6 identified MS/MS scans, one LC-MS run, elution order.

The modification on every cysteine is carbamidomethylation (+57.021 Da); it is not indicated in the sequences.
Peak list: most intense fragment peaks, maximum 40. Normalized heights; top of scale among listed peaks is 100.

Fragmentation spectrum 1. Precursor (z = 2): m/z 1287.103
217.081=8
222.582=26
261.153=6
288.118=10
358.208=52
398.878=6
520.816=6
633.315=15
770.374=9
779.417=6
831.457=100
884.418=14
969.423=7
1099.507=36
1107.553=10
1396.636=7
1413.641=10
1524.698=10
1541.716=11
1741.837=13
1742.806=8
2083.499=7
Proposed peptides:
1) SLSEAQDTSLQQSVSQNHSSTPNK, strong
Chemical formula: C103H169N33O44; Monoisotopic mass: 2572.2001 Da; Matched intensity: 50%; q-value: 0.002
Peak annotations:
217.081=8 (internal-SE)
222.582=26 (unassigned)
261.153=6 (y2)
288.118=10 (internal-SEA)
358.208=52 (y3)
398.878=6 (unassigned)
520.816=6 (unassigned)
633.315=15 (y6)
770.374=9 (y7)
779.417=6 (unassigned)
831.457=100 (unassigned)
884.418=14 (y8)
969.423=7 (unassigned)
1099.507=36 (y10)
1107.553=10 (unassigned)
1396.636=7 (y13-NH3)
1413.641=10 (unassigned)
1524.698=10 (y14-NH3)
1541.716=11 (y14)
1741.837=13 (y16)
1742.806=8 (unassigned)
2083.499=7 (unassigned)

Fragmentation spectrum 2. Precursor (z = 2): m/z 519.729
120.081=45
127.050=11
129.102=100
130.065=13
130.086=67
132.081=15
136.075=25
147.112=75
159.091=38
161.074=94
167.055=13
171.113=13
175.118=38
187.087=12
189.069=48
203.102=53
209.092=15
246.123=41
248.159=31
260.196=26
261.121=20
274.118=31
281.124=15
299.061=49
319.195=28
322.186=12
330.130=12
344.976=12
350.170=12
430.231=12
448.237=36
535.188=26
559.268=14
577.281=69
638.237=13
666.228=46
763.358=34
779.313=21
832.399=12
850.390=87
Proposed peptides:
1) GMSWEEATK, very strong
Chemical formula: C44H67N11O16S; Monoisotopic mass: 1037.4488 Da; Matched intensity: 61%; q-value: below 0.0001
Peak annotations:
120.081=45 (unassigned)
127.050=11 (unassigned)
129.102=100 (y1-H2O)
130.065=13 (unassigned)
130.086=67 (y1-NH3)
132.081=15 (unassigned)
136.075=25 (unassigned)
147.112=75 (y1)
159.091=38 (Imm-W)
161.074=94 (a2)
167.055=13 (unassigned)
171.113=13 (unassigned)
175.118=38 (unassigned)
187.087=12 (unassigned)
189.069=48 (b2)
203.102=53 (unassigned)
209.092=15 (unassigned)
246.123=41 (internal-SW-CO)
248.159=31 (y2)
260.196=26 (unassigned)
261.121=20 (unassigned)
274.118=31 (internal-SW)
281.124=15 (unassigned)
299.061=49 (unassigned)
319.195=28 (y3)
322.186=12 (unassigned)
330.130=12 (internal-EEA)
344.976=12 (unassigned)
350.170=12 (unassigned)
430.231=12 (y4-H2O)
448.237=36 (y4)
535.188=26 (unassigned)
559.268=14 (y5-H2O)
577.281=69 (y5)
638.237=13 (unassigned)
666.228=46 (unassigned)
763.358=34 (y6)
779.313=21 (unassigned)
832.399=12 (unassigned)
850.390=87 (y7)

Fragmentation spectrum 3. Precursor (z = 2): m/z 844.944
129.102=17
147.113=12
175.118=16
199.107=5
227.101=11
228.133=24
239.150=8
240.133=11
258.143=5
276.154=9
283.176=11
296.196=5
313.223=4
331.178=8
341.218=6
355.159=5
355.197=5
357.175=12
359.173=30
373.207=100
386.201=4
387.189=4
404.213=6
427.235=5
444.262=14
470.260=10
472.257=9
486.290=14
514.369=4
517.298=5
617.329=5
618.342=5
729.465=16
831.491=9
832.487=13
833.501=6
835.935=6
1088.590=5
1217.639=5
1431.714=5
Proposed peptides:
1) LSTAVNVGKMDSPIEK, strong
Chemical formula: C72H125N19O25S; Monoisotopic mass: 1687.8815 Da; Matched intensity: 39%; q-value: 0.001
Peak annotations:
129.102=17 (y1-H2O)
147.113=12 (y1)
175.118=16 (unassigned)
199.107=5 (unassigned)
227.101=11 (unassigned)
228.133=24 (unassigned)
239.150=8 (unassigned)
240.133=11 (unassigned)
258.143=5 (y2-H2O)
276.154=9 (y2)
283.176=11 (unassigned)
296.196=5 (unassigned)
313.223=4 (unassigned)
331.178=8 (unassigned)
341.218=6 (unassigned)
355.159=5 (unassigned)
355.197=5 (b4-H2O)
357.175=12 (unassigned)
359.173=30 (unassigned)
373.207=100 (b4)
386.201=4 (internal-TAVN)
387.189=4 (unassigned)
404.213=6 (unassigned)
427.235=5 (b9-NH3++)
444.262=14 (unassigned)
470.260=10 (unassigned)
472.257=9 (unassigned)
486.290=14 (y4)
514.369=4 (unassigned)
517.298=5 (unassigned)
617.329=5 (unassigned)
618.342=5 (unassigned)
729.465=16 (unassigned)
831.491=9 (unassigned)
832.487=13 (unassigned)
833.501=6 (unassigned)
835.935=6 (parent-H2O++)
1088.590=5 (unassigned)
1217.639=5 (unassigned)
1431.714=5 (unassigned)
Looks chimeric with: QKDVETLQQTIQEK [z=2] - y3 404.213, y4 517.298, y5 618.342, y9 1088.590, y10 1217.639

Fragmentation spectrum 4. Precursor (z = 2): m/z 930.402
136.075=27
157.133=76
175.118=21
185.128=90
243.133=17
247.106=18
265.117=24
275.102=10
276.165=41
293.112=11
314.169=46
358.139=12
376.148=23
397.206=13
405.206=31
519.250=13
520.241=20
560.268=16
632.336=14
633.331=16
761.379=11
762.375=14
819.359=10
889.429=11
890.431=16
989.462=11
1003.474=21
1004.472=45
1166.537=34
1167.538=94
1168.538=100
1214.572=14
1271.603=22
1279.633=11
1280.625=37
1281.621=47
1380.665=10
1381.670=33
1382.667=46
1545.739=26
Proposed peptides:
1) GPGDMMGPQGLSPEEMAR, strong
Chemical formula: C75H122N22O27S3; Monoisotopic mass: 1858.8012 Da; Matched intensity: 7%; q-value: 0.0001
Peak annotations:
136.075=27 (unassigned)
157.133=76 (unassigned)
175.118=21 (y1)
185.128=90 (unassigned)
243.133=17 (unassigned)
247.106=18 (unassigned)
265.117=24 (unassigned)
275.102=10 (unassigned)
276.165=41 (unassigned)
293.112=11 (unassigned)
314.169=46 (unassigned)
358.139=12 (unassigned)
376.148=23 (unassigned)
397.206=13 (unassigned)
405.206=31 (unassigned)
519.250=13 (unassigned)
520.241=20 (unassigned)
560.268=16 (unassigned)
632.336=14 (unassigned)
633.331=16 (unassigned)
761.379=11 (unassigned)
762.375=14 (unassigned)
819.359=10 (y7)
889.429=11 (unassigned)
890.431=16 (unassigned)
989.462=11 (y9)
1003.474=21 (unassigned)
1004.472=45 (unassigned)
1166.537=34 (unassigned)
1167.538=94 (unassigned)
1168.538=100 (unassigned)
1214.572=14 (y11)
1271.603=22 (y12)
1279.633=11 (unassigned)
1280.625=37 (unassigned)
1281.621=47 (unassigned)
1380.665=10 (unassigned)
1381.670=33 (unassigned)
1382.667=46 (unassigned)
1545.739=26 (unassigned)
Looks chimeric with: ALEYTIYNQELNETR [z=2] - b2 185.128, y2 276.165, b3 314.169, y3 405.206, y4 519.250, y7 889.429, y8 1003.474, y9 1166.537, y11 1380.665

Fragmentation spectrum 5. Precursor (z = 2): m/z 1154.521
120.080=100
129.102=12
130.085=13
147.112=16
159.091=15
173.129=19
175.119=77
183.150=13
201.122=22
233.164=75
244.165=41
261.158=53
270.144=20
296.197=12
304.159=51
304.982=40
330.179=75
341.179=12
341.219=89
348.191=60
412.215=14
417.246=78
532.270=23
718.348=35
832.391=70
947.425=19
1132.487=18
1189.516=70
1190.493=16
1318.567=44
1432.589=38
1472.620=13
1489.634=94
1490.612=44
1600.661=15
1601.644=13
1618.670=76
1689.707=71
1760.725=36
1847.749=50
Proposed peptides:
1) FLSLSAAEGNEGGQDNWDLER, very strong
Chemical formula: C98H146N28O37; Monoisotopic mass: 2307.0404 Da; Matched intensity: 79%; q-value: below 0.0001
Peak annotations:
120.080=100 (Imm-F)
129.102=12 (unassigned)
130.085=13 (unassigned)
147.112=16 (unassigned)
159.091=15 (Imm-W)
173.129=19 (internal-LS-CO)
175.119=77 (y1)
183.150=13 (unassigned)
201.122=22 (internal-LS)
233.164=75 (a2)
244.165=41 (unassigned)
261.158=53 (b2)
270.144=20 (unassigned)
296.197=12 (unassigned)
304.159=51 (y2)
304.982=40 (unassigned)
330.179=75 (b3-H2O)
341.179=12 (unassigned)
341.219=89 (unassigned)
348.191=60 (b3)
412.215=14 (unassigned)
417.246=78 (y3)
532.270=23 (y4)
718.348=35 (y5)
832.391=70 (y6)
947.425=19 (y7)
1132.487=18 (y9)
1189.516=70 (y10)
1190.493=16 (unassigned)
1318.567=44 (y11)
1432.589=38 (y12)
1472.620=13 (y13-NH3)
1489.634=94 (y13)
1490.612=44 (unassigned)
1600.661=15 (y14-H2O)
1601.644=13 (y14-NH3)
1618.670=76 (y14)
1689.707=71 (y15)
1760.725=36 (y16)
1847.749=50 (y17)

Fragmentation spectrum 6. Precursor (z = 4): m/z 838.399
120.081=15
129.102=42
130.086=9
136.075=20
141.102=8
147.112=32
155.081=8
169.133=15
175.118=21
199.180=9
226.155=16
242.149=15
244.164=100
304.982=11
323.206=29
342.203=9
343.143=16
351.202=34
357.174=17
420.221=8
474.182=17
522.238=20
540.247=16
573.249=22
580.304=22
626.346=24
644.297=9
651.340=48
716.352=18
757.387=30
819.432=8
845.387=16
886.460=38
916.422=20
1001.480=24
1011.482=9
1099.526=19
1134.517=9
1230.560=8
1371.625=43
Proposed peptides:
1) IQDVGLMPMGGMVPGPVSAAAPASEAAEEEDVPK, strong
Chemical formula: C143H232N36O50S3; Monoisotopic mass: 3349.5880 Da; Matched intensity: 60%; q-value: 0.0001
Peak annotations:
120.081=15 (unassigned)
129.102=42 (y1-H2O)
130.086=9 (y1-NH3)
136.075=20 (unassigned)
141.102=8 (unassigned)
147.112=32 (y1)
155.081=8 (internal-PG)
169.133=15 (unassigned)
175.118=21 (unassigned)
199.180=9 (unassigned)
226.155=16 (y2-H2O)
242.149=15 (b2)
244.164=100 (y2)
304.982=11 (unassigned)
323.206=29 (unassigned)
342.203=9 (unassigned)
343.143=16 (internal-PMGG)
351.202=34 (internal-VPGP)
357.174=17 (b3)
420.221=8 (unassigned)
474.182=17 (internal-PMGGM)
522.238=20 (unassigned)
540.247=16 (unassigned)
573.249=22 (internal-PMGGMV)
580.304=22 (unassigned)
626.346=24 (b6)
644.297=9 (unassigned)
651.340=48 (unassigned)
716.352=18 (y6)
757.387=30 (b7)
819.432=8 (unassigned)
845.387=16 (y7)
886.460=38 (unassigned)
916.422=20 (y8)
1001.480=24 (unassigned)
1011.482=9 (y21++)
1099.526=19 (b11)
1134.517=9 (unassigned)
1230.560=8 (b12)
1371.625=43 (y13)

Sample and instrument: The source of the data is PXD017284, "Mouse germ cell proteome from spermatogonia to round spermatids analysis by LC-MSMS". Derived from Mus musculus. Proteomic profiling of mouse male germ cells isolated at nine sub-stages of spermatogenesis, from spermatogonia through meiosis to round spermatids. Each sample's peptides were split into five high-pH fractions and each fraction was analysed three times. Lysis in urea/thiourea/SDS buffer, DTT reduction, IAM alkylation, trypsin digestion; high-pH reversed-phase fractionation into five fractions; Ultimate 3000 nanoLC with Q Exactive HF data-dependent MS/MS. The sample: material: male germ cells; fraction: fraction 1. enzyme=trypsin. Precursors were fragmented using HCD; instrument: Q Exactive HF.